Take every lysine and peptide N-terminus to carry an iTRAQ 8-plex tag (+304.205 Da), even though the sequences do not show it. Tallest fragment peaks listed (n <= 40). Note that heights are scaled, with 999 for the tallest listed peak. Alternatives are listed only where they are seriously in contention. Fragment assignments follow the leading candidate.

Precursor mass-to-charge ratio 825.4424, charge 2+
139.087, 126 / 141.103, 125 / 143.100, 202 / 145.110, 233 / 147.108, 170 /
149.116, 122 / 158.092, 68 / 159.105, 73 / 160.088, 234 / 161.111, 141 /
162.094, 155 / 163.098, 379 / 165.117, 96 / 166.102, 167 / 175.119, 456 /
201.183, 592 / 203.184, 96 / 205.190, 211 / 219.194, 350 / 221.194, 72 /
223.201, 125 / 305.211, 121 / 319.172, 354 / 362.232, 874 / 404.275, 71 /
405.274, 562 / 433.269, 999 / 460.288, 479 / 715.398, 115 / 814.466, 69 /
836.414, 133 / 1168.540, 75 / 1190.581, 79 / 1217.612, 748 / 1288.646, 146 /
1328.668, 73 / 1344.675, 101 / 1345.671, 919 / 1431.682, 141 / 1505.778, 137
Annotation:
y1 175.119
y4 460.288
y8 836.414
y12 1217.612
y13 1288.646
b1 362.232
b2 433.269
b5 715.398
b6 814.466
b10 1190.581
y1-17 158.092
a2 405.274
cleaved tag 305.211
Sequences that fit:
1) GAPANVSSSDLTAR - probable
Theoretical neutral mass: 1648.8687 Da | Error: +0.9 ppm | Matched intensity: 47%

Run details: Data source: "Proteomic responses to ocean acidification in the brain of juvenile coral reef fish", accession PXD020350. Taxonomy: Acanthochromis polyacanthus. Sample conditions: material: whole brain; time: juvenile, 5 weeks old; extract: protein, tryptic peptides, SCX fractionated; mixed channels: control and elevated CO2 (short-term, long-term, inter-generational) for sensitive and tolerant parental phenotypes. Protease for the digest: trypsin. Instrument | Q Exactive HF.